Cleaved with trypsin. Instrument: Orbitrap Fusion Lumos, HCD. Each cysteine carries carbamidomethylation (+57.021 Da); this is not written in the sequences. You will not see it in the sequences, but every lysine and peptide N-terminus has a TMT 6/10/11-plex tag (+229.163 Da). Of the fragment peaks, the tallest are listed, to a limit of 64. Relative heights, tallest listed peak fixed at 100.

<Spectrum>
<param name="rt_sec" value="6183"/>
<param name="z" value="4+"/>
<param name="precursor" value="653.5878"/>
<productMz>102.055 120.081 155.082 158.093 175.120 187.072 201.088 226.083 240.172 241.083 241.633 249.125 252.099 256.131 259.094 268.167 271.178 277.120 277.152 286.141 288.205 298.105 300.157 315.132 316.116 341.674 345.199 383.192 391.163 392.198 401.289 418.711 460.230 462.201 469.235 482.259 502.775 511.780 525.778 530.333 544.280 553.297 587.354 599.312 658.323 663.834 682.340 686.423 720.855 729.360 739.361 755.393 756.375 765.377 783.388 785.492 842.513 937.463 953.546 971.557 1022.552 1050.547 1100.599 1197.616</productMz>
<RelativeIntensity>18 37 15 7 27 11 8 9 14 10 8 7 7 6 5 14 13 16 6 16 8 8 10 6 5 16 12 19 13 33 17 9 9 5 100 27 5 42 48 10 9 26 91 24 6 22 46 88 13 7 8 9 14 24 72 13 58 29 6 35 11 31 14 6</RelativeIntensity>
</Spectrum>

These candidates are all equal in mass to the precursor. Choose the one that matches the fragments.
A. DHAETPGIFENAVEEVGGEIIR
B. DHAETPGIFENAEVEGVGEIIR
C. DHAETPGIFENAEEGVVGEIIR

(C)

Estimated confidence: secure
Matched peaks:
  175.120 y1+
  288.205 y2+
  401.289 y3+
  530.333 y4+
  587.354 y5+
  686.423 y6+
  785.492 y7+
  842.513 y8+
  971.557 y9+
  1100.599 y10+
  345.199 b1+
  482.259 b2+
  241.633 b2++
  553.297 b3+
  277.152 b3++
  682.340 b4+
  341.674 b4++
  783.388 b5+
  392.198 b5++
  937.463 b7+
  469.235 b7++
  1050.547 b8+
  525.778 b8++
  1197.616 b9+
  599.312 b9++
  663.834 b10++
  720.855 b11++
  756.375 b12++
  158.093 y1-NH3+
  271.178 y2-NH3+
  953.546 y9-H2O+
  765.377 b5-H2O+
  383.192 b5-H2O++
  460.230 b7-H2O++
  755.393 a5+
  1022.552 a8+
  155.082 internal PG
  187.072 internal EG
  201.088 internal AE
  241.083 internal EE-H2O
  249.125 internal FE-CO
  256.131 internal TPG
  259.094 internal EE
  268.167 internal PGI
  277.120 internal FE
  286.141 internal EGV
  298.105 internal EEG-H2O
  300.157 internal GEI
  315.132 internal ENA
  316.116 internal EEG
  391.163 internal FEN
  462.201 internal FENA
  544.280 internal PGIFE
  658.323 internal PGIFEN
  102.055 Imm-E
  120.081 Imm-F